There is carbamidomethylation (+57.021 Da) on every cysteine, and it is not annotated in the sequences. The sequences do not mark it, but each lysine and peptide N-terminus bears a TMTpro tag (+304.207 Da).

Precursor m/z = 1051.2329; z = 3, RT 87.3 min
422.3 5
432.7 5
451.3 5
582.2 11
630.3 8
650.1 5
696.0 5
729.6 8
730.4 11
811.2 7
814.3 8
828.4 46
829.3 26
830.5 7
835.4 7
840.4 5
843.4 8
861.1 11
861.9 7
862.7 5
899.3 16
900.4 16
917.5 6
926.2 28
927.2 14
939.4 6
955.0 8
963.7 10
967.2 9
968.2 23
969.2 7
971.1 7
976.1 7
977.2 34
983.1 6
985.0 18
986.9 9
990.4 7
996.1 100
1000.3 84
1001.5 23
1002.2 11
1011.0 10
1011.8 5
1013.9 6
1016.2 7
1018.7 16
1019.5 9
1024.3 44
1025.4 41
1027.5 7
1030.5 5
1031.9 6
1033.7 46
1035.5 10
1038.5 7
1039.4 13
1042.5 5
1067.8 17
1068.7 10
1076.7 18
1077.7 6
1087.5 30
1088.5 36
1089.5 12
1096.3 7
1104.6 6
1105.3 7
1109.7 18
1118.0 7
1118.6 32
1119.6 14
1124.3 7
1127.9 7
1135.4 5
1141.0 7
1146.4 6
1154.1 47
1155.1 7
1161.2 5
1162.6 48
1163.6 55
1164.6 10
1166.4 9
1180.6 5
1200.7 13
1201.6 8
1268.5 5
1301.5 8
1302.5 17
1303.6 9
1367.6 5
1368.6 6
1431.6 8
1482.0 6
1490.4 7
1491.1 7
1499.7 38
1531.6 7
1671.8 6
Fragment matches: b5++ = 422.3 | b9++ = 630.3 | y7 = 828.4 | y7 13C = 829.3 | b5 = 843.4 | y8 = 899.3 | b14++ = 926.2 | y18-NH3++ or y18-H2O++ = 986.9 | b6 = 990.4 | y9 = 1000.3 | y9 13C = 1001.5 | b17++ = 1076.7 | y10 = 1087.5 | b18-H2O++ = 1118.0 | b8 or b19++ = 1162.6 | y11 = 1200.7 | y11 13C = 1201.6 | y12 = 1301.5 | y14 = 1531.6
Best candidate: RPLGN(+0.98)FTAPPTYTETLSTAPLASWVR (confidence 0.70) or R(+0.98)PLGNFTAPPTYTETLSTAPLASWVR (confidence 0.25)

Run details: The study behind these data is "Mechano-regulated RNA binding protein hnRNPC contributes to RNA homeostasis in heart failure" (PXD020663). Species sampled: Homo sapiens. Proteolytic enzyme: trypsin. The fragmentation method was CID, and the measurements were made on Orbitrap Fusion Lumos. Low-resolution MS/MS; allow 0.5 m/z on fragment masses.